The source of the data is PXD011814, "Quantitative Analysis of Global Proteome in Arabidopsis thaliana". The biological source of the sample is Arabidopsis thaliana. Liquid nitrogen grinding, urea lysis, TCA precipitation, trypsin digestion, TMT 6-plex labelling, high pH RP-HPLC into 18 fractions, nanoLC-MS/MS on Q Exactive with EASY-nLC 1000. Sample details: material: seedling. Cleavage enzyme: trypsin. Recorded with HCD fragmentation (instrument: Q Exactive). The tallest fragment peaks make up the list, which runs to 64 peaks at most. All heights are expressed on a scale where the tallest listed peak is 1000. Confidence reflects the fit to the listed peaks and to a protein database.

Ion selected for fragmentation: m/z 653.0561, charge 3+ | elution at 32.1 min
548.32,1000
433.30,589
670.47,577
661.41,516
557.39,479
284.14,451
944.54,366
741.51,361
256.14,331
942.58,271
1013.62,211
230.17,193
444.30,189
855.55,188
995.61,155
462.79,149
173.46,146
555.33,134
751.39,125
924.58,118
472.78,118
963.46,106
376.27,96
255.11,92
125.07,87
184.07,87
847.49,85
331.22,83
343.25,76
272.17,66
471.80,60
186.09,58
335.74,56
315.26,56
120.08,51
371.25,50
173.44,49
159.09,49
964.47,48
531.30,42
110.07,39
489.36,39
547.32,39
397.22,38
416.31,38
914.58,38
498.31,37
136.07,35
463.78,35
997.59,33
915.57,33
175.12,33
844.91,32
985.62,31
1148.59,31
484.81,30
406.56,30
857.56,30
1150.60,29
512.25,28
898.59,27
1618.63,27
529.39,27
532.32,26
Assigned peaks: 376.27 y1; 433.30 y2; 548.32 y3; 661.41 y4; 847.49 y5; 944.54 y6; 472.78 y6^2; 331.22 b1; 444.30 b2; 557.39 b3; 670.47 b4; 741.51 b5; 855.55 b6; 942.58 b7; 1013.62 b8; 531.30 y3-NH3; 924.58 b7-H2O; 995.61 b8-H2O; 416.31 a2; 529.39 a3; 985.62 a8; 186.09 int AN; 256.14 int PW-CO; 284.14 int PW; 397.22 int PWI; 512.25 int PWIN(deam); 159.09 imm. W; 230.17 tag ion
Top hit: (tmt)-TIILANSAPWIN(deam)GK(tmt)
Estimated probability: 0.99
Runners-up: none in contention
Chemical formula: C85[13C]8H151N19[15N]2O24